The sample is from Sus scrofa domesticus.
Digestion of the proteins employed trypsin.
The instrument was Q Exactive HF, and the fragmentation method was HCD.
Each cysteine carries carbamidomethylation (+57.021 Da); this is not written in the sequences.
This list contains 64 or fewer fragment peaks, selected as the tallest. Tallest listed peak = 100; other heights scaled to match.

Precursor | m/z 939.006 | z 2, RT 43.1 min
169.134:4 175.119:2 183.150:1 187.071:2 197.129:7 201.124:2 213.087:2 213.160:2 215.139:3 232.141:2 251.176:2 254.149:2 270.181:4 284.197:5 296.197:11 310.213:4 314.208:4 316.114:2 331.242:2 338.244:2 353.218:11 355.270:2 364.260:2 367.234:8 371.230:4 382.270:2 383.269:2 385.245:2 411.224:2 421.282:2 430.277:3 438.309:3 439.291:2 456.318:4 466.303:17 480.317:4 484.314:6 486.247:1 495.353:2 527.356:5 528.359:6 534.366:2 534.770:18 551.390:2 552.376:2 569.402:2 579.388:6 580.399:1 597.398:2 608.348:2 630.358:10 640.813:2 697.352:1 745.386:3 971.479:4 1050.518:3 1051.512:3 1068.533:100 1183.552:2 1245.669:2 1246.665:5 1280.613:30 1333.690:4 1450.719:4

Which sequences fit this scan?
LTVLGLPDPPEDAEVVGR
ID confidence: firm
Alternative assignments: none

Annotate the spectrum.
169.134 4 n/a
175.119 2 y1
183.150 1 n/a
187.071 2 DA internal
197.129 7 b2-H2O
201.124 2 TV internal
213.087 2 PD internal
213.160 2 VL internal
215.139 3 b2
232.141 2 y2
251.176 2 n/a
254.149 2 n/a
270.181 4 VLG internal
284.197 5 LGL internal
296.197 11 b3-H2O
310.213 4 n/a
314.208 4 b3
316.114 2 EDA internal
331.242 2 n/a
338.244 2 n/a
353.218 11 n/a
355.270 2 n/a
364.260 2 n/a
367.234 8 n/a
371.230 4 TVLG internal
382.270 2 n/a
383.269 2 n/a
385.245 2 n/a
411.224 2 n/a
421.282 2 n/a
430.277 3 y4
438.309 3 n/a
439.291 2 n/a
456.318 4 a5
466.303 17 b5-H2O
480.317 4 n/a
484.314 6 b5
486.247 1 y9²⁺
495.353 2 n/a
527.356 5 n/a
528.359 6 n/a
534.366 2 n/a
534.770 18 y10²⁺
551.390 2 n/a
552.376 2 n/a
569.402 2 a6
579.388 6 b6-H2O
580.399 1 n/a
597.398 2 b6
608.348 2 n/a
630.358 10 y6
640.813 2 y12²⁺
697.352 1 y13²⁺
745.386 3 y7
971.479 4 y9
1050.518 3 y10-H2O
1051.512 3 y10-NH3
1068.533 100 y10
1183.552 2 y11
1245.669 2 n/a
1246.665 5 n/a
1280.613 30 y12
1333.690 4 n/a
1450.719 4 y14

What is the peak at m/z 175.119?
m/z 175.119 is y1: the last residue (R), charge 1+.

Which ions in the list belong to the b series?
b2, b3, b5 and b6.